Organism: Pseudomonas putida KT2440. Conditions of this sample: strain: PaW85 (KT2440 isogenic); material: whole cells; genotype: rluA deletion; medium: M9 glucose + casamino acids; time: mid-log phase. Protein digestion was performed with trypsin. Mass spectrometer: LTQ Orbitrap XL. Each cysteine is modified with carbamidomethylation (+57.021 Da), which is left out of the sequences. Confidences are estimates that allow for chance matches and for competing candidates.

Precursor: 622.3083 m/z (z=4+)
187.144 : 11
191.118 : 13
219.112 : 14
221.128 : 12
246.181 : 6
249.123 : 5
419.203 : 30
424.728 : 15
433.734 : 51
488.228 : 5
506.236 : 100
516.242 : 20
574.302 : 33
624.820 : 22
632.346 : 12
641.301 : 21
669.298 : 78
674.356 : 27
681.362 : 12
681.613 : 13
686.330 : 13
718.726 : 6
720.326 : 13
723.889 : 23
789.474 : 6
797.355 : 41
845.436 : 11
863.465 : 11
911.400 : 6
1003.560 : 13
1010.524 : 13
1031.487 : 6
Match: RFDSYQNEVVTHFNSTAMLVK (confidence 99%)
Modifications: none; Error: -0.8 ppm; Explained intensity: 65%; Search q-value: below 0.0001; Species: Pseudomonas putida; Order taken from the database: R1-D3, N14-L19, V20-K21
Peak labels:
187.144 : 11 <n/a>
191.118 : 13 <n/a>
219.112 : 14 <n/a>
221.128 : 12 <n/a>
246.181 : 6 <y2>
249.123 : 5 <n/a>
419.203 : 30 <b3>
424.728 : 15 <n/a>
433.734 : 51 <n/a>
488.228 : 5 <b4-H2O>
506.236 : 100 <b4>
516.242 : 20 <n/a>
574.302 : 33 <y10^2>
624.820 : 22 <y11^2>
632.346 : 12 <n/a>
641.301 : 21 <a5>
669.298 : 78 <b5>
674.356 : 27 <y12^2>
681.362 : 12 <n/a>
681.613 : 13 <n/a>
686.330 : 13 <n/a>
718.726 : 6 <n/a>
720.326 : 13 <n/a>
723.889 : 23 <y13^2>
789.474 : 6 <n/a>
797.355 : 41 <b6>
845.436 : 11 <y15^2>
863.465 : 11 <y8>
911.400 : 6 <b7>
1003.560 : 13 <n/a>
1010.524 : 13 <y9>
1031.487 : 6 <n/a>